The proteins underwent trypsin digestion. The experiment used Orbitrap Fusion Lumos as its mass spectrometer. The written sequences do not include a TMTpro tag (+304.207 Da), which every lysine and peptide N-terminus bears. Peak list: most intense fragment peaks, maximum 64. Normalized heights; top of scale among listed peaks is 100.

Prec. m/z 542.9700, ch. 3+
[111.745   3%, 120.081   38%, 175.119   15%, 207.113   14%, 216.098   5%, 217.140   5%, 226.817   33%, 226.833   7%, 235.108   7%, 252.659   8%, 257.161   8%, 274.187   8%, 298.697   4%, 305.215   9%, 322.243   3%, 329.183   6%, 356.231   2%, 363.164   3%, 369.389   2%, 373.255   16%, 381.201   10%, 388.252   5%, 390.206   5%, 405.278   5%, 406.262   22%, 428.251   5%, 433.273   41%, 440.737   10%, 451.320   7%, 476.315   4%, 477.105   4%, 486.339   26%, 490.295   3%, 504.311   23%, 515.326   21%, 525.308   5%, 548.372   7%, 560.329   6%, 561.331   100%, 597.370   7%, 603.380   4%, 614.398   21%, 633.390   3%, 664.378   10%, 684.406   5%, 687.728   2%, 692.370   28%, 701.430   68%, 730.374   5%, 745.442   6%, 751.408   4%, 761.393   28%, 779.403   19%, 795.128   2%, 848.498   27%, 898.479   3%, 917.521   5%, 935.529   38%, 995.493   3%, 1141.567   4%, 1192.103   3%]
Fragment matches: y1+ = 175.12, y2+ = 274.19, y3+ = 373.26, y4+ = 486.34, y5+ = 614.40, y6+ = 701.43, y7+ = 848.50, y8+ = 935.53, b1+ = 433.27, b2+ = 504.31, b3+ = 561.33, b4+ = 692.37, b5+ = 779.40, b8+ = 1141.57, y2-NH3+ = 257.16, y3-NH3+ = 356.23, y5-NH3+ = 597.37, y6-NH3+ = 684.41, y8-H2O+ = 917.52, b5-H2O+ = 761.39, b7-H2O+ = 995.49, a1+ = 405.28, a2+ = 476.32, a4+ = 664.38, a5+ = 751.41, int SF-CO = 207.11, int SQ = 216.10, int SF = 235.11, int SQL = 329.18, int FSQ = 363.16, int SQLV = 428.25, immonium F = 120.08, whole tag = 305.22
Peptide call: QAGMSFSQLVVR
Estimated probability: 99%
Modifications: only the fixed ones
Elemental formula: C65[13C]7H120N18[15N]2O20S
Mass error: -0.1 ppm
Intensity explained: 75%
Bond coverage: 11 of 11
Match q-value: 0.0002